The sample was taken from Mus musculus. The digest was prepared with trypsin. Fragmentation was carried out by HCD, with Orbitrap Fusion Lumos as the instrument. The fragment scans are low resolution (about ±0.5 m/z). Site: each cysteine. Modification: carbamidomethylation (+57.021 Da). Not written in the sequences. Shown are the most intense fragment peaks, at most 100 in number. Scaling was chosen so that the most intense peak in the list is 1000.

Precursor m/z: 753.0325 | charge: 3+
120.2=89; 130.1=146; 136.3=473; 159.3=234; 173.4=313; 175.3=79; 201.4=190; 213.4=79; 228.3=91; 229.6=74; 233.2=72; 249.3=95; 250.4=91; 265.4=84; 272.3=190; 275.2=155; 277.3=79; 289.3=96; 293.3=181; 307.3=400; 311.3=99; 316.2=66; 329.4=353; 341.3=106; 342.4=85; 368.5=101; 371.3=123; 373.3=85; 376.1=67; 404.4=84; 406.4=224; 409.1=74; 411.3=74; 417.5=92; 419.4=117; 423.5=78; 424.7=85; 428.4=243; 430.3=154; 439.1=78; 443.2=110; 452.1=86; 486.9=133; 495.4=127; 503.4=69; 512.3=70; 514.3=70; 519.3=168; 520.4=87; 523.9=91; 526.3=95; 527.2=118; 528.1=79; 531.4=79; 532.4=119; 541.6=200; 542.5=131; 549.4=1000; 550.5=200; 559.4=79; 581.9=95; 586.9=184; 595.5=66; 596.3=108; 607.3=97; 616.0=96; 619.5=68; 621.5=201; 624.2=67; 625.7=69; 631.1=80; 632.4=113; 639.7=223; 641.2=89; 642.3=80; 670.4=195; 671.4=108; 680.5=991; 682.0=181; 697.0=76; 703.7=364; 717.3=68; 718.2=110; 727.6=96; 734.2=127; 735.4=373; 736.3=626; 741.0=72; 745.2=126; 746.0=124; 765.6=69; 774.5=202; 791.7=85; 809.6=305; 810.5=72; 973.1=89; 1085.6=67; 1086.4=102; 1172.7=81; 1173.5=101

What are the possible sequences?
SLQVLEGCWVLYEMPNYR 99%

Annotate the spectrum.
136.3 = imm(Y) | 159.3 = imm(W) | 173.4 = a(2) | 175.3 = y(1) | 201.4 = b(2) | 311.3 = b(3)-H2O | 329.4 = b(3) | 411.3 = b(4)-NH3 | 428.4 = b(4) | 486.9 = y(7)++ | 531.4 = y(4)-H2O | 541.6 = b(5) | 549.4 = y(4) | 550.5 = y(4) isotope | 680.5 = y(5) | 727.6 = b(7) | 809.6 = y(6) | 810.5 = y(6) isotope | 1172.7 = b(10)

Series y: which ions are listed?
y1, y4, y5, y6 and y7.

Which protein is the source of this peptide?
Gamma-crystallin C (Crygc, Q61597), residues 123 to 140.